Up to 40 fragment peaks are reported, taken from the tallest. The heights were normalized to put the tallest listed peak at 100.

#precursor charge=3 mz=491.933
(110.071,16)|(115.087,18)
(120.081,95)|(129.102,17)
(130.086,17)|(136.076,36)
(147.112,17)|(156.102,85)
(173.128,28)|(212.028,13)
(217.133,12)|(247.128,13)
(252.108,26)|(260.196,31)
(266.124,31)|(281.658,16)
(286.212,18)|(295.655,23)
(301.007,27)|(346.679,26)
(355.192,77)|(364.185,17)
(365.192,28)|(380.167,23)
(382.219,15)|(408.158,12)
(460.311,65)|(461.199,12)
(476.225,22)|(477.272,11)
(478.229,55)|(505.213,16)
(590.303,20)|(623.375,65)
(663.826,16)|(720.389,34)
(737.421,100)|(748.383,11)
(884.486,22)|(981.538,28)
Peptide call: LNHQPFNYK(+72.02)IK
Conf.: 90%
Competing matches: nothing close
Mods: lactylation on K9 | Explained intensity: 67% | Bond coverage: 8 of 10 | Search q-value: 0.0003 | Neutral mass: 1472.777 Da
Explained peaks:
737.421: y5
120.081: imm F
460.311: y3
623.375: y4
478.229: int. NYK(+72.02)
136.076: imm Y
720.389: y5-NH3
260.196: y2
266.124: int. HQ
981.538: y7
365.192: b3
252.108: int. NH
380.167: int. NHQ
295.655: b5++
476.225: b4-NH3
884.486: y6
590.303: b5
364.185: int. YK(+72.02)
147.112: y1
129.102: y1-H2O
130.086: y1-NH3
110.071: imm H
247.128: b4++
477.272: int. YK(+72.02)I

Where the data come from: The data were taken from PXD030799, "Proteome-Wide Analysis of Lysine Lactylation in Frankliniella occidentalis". The sample was sourced from Frankliniella sp. BIOUG14947-G11. Sample conditions: material: whole insect; extract: anti-lactyllysine immunoaffinity enrichment. The digesting enzyme was trypsin. Mass spectrometer: Q Exactive HF. Fragmentation method: HCD.